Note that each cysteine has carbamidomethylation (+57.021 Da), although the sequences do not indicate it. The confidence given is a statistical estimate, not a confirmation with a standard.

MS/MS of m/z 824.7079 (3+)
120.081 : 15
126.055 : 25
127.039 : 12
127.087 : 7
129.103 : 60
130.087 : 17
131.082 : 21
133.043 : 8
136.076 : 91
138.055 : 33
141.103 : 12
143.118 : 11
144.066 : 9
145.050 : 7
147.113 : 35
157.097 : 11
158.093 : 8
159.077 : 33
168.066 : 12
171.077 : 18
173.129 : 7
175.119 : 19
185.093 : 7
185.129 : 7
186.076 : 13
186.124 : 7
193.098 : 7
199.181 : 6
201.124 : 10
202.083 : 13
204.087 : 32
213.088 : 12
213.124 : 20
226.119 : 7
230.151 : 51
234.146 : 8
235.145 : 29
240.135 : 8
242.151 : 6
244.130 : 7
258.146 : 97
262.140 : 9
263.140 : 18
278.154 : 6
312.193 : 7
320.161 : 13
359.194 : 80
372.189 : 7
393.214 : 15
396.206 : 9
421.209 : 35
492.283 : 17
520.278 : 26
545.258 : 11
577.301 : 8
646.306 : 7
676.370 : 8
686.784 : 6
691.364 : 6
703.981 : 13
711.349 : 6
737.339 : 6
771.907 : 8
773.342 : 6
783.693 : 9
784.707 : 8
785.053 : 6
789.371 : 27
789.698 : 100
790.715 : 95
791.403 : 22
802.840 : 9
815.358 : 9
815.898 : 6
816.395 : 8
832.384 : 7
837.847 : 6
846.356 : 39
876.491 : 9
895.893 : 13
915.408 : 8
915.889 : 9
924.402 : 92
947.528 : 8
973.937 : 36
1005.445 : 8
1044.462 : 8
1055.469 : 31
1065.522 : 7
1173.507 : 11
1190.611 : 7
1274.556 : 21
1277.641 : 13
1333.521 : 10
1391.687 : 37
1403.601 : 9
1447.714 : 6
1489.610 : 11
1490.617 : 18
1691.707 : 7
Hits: unassigned
Measured neutral mass: 2471.102 Da

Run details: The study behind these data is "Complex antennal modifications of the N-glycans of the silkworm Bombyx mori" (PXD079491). The sample originates from Bombyx mori. Sample details: extract: HILIC glycopeptide enrichment, trypsin in-solution digest. Enzymatic digestion was performed using trypsin. The measurements used Q Exactive HF as the mass spectrometer and HCD for fragmentation.